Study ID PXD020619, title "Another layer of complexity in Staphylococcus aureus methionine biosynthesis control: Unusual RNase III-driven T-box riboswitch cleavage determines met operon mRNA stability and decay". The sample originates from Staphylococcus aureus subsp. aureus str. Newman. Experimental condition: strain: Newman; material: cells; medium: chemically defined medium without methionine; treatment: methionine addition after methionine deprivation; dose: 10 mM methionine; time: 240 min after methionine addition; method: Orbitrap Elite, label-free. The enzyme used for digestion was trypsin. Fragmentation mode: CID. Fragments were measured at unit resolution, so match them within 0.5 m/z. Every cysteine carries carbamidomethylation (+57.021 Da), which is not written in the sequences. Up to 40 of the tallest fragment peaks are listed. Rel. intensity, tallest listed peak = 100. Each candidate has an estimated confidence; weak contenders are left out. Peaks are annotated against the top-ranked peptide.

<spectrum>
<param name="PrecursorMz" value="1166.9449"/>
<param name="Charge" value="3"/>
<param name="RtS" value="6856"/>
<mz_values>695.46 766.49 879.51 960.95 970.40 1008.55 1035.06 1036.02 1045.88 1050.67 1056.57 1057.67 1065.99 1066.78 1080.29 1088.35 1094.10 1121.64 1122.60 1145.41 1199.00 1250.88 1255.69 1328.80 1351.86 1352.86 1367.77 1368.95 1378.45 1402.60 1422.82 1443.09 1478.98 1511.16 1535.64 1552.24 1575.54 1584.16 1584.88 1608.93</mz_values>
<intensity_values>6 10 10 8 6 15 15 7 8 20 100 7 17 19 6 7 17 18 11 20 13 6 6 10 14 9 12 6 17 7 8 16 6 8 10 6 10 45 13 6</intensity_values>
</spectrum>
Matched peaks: 695.46 y6 | 766.49 y7 | 879.51 y8 | 960.95 y19++ | 1008.55 y9 | 1056.57 y30+++ | 1065.99 y21++ | 1080.29 b31+++ | 1094.10 y31+++ | 1121.64 y10 | 1122.60 y10 isotope | 1199.00 y23++ | 1250.88 y11 | 1328.80 y25++ | 1351.86 y12 | 1352.86 y12 isotope | 1367.77 b12 | 1368.95 b12 isotope | 1378.45 y26++ | 1422.82 y13 | 1443.09 y27++ | 1535.64 y29++ | 1584.16 y30++
Best hit: FALPNAEVM(ox)IHQPLGGAQGQATEIEIAANHILK at M+1
Reliability: unlikely, 35%
Other possibilities: FALPNAEVM(ox)IHQPLGGAQGQ(deam)ATEIEIAANHILK, unlikely, 20%; FALPNAEVM(ox)IHQ(deam)PLGGAQGQATEIEIAANHILK, unlikely, 20%
Measured neutral mass: 3497.813 Da (M+1 peak)